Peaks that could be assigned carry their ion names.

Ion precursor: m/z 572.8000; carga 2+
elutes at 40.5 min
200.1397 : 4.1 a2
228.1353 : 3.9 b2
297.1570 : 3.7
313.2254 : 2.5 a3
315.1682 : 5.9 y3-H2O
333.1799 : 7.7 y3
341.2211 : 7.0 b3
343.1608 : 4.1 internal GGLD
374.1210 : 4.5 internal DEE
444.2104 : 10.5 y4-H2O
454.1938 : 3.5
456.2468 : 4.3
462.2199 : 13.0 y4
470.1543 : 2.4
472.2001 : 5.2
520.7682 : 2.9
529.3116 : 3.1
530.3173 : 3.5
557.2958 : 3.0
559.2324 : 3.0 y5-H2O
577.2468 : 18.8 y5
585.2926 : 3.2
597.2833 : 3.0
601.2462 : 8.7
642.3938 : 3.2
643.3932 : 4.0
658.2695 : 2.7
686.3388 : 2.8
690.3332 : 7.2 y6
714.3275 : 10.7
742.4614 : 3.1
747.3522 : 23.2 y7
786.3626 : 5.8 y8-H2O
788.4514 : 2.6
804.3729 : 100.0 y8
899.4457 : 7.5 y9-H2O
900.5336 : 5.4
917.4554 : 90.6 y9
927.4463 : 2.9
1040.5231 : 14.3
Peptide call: NIIGGLDEEGK
Match probability: 99%
Mods: none
Formula: C48H81N13O19
Error: +7.2 ppm
Share of listed intensity explained: 77%
Organism: Homo sapiens
Precursor neutral mass: 1143.585 Da
Cleavage: one end was not made by the enzyme
Order not shown by the fragments: N1-I2, E9-K11

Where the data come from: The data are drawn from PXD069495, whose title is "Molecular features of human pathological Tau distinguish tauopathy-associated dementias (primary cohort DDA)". Biological source: Homo sapiens. Sample details: material: cerebral cortex; clinical group: Alzheimer disease; extract: sarkosyl-insoluble fraction. Digestion of the proteins employed trypsin. The instrument used was timsTOF Pro.